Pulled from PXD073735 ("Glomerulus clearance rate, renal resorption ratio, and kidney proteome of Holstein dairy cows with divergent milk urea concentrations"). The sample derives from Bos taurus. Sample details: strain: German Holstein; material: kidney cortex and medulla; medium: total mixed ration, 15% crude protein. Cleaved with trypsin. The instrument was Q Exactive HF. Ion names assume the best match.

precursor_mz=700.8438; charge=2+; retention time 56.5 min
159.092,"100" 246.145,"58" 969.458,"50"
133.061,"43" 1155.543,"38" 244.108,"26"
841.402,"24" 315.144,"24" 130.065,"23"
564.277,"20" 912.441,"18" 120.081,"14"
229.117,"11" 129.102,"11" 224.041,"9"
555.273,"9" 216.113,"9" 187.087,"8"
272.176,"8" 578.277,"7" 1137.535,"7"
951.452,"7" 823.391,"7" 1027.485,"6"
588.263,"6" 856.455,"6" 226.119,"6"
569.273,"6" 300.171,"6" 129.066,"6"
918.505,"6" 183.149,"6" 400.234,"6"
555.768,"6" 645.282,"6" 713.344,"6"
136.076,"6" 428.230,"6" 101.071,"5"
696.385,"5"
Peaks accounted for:
| m/z | ion |
|---|---|
| 133.061 | y(1) |
| 246.145 | y(2) |
| 129.066 | b(2) |
| 588.263 | b(6) |
| 645.282 | b(7) |
| 841.402 | b(9) |
| 912.441 | b(10) |
| 969.458 | b(11) |
| 1155.543 | b(12) |
| 578.277 | b(12)++ |
| 229.117 | y(2)-NH3 |
| 823.391 | b(9)-H2O |
| 951.452 | b(11)-H2O |
| 1137.535 | b(12)-H2O |
| 569.273 | b(12)-H2O++ |
| 101.071 | a(2) |
| 216.113 | GW-CO internal |
| 244.108 | GW internal |
| 272.176 | WI-CO internal |
| 300.171 | WI internal |
| 315.144 | AGW internal |
| 428.230 | AGWI internal |
| 159.092 | imm(W) |
Call: GATDDKGPVAGWIN [99%]
Mods: none; Chemical formula: C61H93N17O21; Monoisotopic mass: 1399.6732 Da; Precursor error: -0.1 ppm; Matched intensity: 76%; Protein match: Cytosolic non-specific dipeptidase (CNDP2, Q3ZC84); Location: 129-142; Taxon: Bos taurus; Neutral mass: 1399.673 Da; Stretches of unproven order: G1-A2, T3-K6, P8-V9